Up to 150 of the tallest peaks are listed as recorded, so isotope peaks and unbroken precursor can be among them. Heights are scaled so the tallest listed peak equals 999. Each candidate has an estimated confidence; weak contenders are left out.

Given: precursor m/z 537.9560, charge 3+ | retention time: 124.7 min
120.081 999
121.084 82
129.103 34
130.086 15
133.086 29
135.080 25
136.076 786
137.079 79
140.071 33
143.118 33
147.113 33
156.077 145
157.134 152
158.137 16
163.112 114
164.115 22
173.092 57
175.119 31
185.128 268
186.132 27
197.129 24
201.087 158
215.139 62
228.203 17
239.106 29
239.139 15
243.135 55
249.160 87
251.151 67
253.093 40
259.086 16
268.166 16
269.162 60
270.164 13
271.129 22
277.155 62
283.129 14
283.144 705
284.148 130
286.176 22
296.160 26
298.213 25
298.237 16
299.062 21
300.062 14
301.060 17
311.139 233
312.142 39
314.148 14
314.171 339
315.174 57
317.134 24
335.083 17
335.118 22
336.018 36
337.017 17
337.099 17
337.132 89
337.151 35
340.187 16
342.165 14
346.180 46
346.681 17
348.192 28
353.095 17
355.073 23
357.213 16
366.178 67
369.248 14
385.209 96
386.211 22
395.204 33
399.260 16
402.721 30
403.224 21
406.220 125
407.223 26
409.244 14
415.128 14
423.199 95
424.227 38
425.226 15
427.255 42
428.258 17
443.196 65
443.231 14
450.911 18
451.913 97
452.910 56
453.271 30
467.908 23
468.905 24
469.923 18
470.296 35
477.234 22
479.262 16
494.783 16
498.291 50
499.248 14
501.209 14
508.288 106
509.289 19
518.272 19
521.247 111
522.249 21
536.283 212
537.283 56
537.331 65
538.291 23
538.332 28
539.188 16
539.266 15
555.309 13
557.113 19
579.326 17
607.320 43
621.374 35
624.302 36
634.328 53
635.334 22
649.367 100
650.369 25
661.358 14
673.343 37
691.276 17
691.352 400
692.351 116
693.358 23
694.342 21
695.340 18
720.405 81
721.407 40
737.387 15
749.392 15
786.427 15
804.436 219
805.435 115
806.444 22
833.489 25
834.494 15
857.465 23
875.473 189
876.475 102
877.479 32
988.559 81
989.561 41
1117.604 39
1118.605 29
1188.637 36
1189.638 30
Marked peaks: y1 156.077; y2 269.162; y3 406.220; y4 521.247; y5 634.328; y6 691.352; y6^2 346.180; y7 804.436; y7^2 402.721; y8 875.473; y9 988.559; y9^2 494.783; y10 1117.604; y11 1188.637; b2 311.139; b3 424.227; b5 624.302; b6 737.387; y2-H2O 251.151; y6-H2O 673.343; y7-H2O 786.427; y8-H2O 857.465; a2 283.144; LA-CO internal 157.134; AE-CO internal 173.092; LA internal 185.128; AE internal 201.087; EL-CO internal 215.139; EL internal 243.135; YL-CO internal 249.160; DH internal 253.093; YL internal 277.155; LAE-H2O internal 296.160; LAL internal 298.213; LAE internal 314.171; YLA internal 348.192; LDH internal 366.178; AELA internal 385.209; GLDH internal 423.199; LAEL internal 427.255; YLAE internal 477.234; LDHL internal 479.262; imm. F 120.081; imm. Y 136.076; imm. F+i 121.084; imm. Y+i 137.079; LA-CO internal+i 158.137; LA internal+i 186.132; y2+i 270.164; a2+i 284.148; b2+i 312.142; LAE internal+i 315.174; y6^2+i 346.681; AELA internal+i 386.211; y7^2+i 403.224; y3+i 407.223; LAEL internal+i 428.258; y4+i 522.249; y5+i 635.334; y6+i 692.351; y6+2i 693.358; y7+i 805.435; y7+2i 806.444; y8+i 876.475; y8+2i 877.479; y9+i 989.561; y10+i 1118.605; y11+i 1189.638
Assignment: FYLAELALGLDHLH - 0.99
Mods: none
Molecular formula: C77H114N18O20
Calculated mass: 1610.8457 Da
Cleavages seen: 12 of 13
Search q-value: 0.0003
Protein: Ribosomal protein S6 kinase alpha-1 (RPS6KA1, Q15418)
Position in protein: 166-179
Specificity: one end was not made by the enzyme
Residues whose order the peaks leave open: F1-Y2

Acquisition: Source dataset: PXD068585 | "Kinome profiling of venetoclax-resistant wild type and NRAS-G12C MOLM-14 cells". The biological source of the sample is Homo sapiens. The study asks how acute myeloid leukemia cells become resistant to venetoclax and gilteritinib, with RAS pathway stimulation as the suspected cause. Kinome profiling by multiplexed kinase inhibitor bead enrichment compared MOLM-14 cells with wild type or G12C-mutant NRAS, either treatment-naive or venetoclax resistant. Sample conditions: strain: MOLM-14; material: cells; genotype: NRAS G12C; extract: multiplexed kinase inhibitor bead enrichment. Digest: trypsin. How were the spectra acquired? On Q Exactive HF, using HCD.